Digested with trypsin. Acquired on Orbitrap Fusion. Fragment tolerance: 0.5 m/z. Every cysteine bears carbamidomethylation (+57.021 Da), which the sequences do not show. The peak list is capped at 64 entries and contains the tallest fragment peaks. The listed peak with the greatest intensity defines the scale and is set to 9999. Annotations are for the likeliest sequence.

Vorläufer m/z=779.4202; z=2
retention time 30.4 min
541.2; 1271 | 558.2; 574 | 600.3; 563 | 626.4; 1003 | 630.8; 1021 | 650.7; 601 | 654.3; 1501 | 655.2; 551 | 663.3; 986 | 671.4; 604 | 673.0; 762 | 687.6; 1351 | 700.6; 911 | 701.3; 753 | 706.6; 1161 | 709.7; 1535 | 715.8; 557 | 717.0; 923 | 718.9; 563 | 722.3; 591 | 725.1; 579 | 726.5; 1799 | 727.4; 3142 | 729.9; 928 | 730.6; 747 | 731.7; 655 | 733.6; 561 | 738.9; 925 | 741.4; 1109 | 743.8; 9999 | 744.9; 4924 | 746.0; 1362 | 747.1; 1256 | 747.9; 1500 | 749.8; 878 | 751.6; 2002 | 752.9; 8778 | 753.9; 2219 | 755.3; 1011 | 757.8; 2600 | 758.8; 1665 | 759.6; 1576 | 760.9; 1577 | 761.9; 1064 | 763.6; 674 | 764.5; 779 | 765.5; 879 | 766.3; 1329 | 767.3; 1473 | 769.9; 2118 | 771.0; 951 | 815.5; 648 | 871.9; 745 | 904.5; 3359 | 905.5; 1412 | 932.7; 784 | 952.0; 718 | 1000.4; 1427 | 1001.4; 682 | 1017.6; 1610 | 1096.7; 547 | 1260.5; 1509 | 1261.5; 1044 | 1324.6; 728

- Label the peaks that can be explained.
  626.4 [y6]; 741.4 [y7]; 904.5 [y8]; 1017.6 [y9]; 1260.5 [y11]; 630.8 [y11(2+)]; 687.6 [y12(2+)]; 743.8 [y13(2+)]; 541.2 [b5]; 654.3 [b6]; 1324.6 [b12]; 1000.4 [y9-NH3]; 655.2 [b6+i]; 905.5 [y8+i]; 1001.4 [y9-NH3+i]; 1261.5 [y11+i]

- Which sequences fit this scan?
  ALIDQIYDIHAASK, 0.99